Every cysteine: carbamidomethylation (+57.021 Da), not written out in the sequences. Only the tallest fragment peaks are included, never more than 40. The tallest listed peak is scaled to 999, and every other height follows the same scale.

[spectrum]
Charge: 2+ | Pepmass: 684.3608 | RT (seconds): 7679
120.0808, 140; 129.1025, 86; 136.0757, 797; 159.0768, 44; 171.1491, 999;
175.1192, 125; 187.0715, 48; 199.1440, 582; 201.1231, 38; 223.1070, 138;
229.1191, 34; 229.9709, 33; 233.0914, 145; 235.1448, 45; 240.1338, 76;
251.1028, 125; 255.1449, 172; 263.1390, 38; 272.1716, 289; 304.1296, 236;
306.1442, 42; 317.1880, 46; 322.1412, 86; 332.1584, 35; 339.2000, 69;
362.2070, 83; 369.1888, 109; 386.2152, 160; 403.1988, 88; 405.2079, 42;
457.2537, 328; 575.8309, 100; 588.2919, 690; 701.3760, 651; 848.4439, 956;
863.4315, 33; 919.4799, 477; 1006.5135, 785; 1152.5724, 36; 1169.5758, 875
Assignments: y1 +R 175.1192; y2 +P 272.1716; y3 +N 386.2152; y4 +A 457.2537; y5 +M 588.2919; y6 +L 701.3760; y7 +F 848.4439; y8 +A 919.4799; y9 +S 1006.5135; y10 +Y 1169.5758; b2 +VV 199.1440; b3 +Y 362.2070; y2-NH3 255.1449; y3-NH3 369.1888; a2 171.1491; internal SA 159.0768; internal YS-CO 223.1070; internal YS-H2O 233.0914; internal VY-CO 235.1448; internal YS 251.1028; internal VY 263.1390; internal YSA-H2O 304.1296; internal SAF 306.1442; internal YSA 322.1412; imm F 120.0808; imm Y 136.0757
ID: VVYSAFLMANPR
Chance of being right: 0.99
Elemental formula: C63H98N16O16S
Calculated mass: 1366.7067 Da
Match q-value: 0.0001
Order taken from the database: none

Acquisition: The peptides result from digestion with trypsin. Instrument: Q Exactive.